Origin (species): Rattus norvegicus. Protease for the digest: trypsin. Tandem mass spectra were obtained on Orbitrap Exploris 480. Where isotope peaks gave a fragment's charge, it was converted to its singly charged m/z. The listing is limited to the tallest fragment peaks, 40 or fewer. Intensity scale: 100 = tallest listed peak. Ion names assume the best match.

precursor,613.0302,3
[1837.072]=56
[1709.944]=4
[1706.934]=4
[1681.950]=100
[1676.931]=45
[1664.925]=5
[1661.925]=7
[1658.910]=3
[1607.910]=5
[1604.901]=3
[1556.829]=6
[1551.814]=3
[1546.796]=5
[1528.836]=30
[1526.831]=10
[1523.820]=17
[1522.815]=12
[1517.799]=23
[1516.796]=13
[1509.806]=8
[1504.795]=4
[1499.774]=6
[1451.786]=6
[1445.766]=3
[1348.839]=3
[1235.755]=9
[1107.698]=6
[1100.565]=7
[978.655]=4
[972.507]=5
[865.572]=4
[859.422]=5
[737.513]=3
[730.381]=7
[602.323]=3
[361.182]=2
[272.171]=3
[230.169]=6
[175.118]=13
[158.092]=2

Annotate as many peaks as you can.
1837.072  precursor
175.118  y1
1235.755  b5
1100.565  y9
730.381  y6
1107.698  b4
972.507  y8
859.422  y7
865.572  b2
978.655  b3
737.513  b1
602.323  y5
1348.839  b6
361.182  y3
158.092  y1-NH3

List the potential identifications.
(tmtpro)-K(tmtpro)QLEQLQGER 99%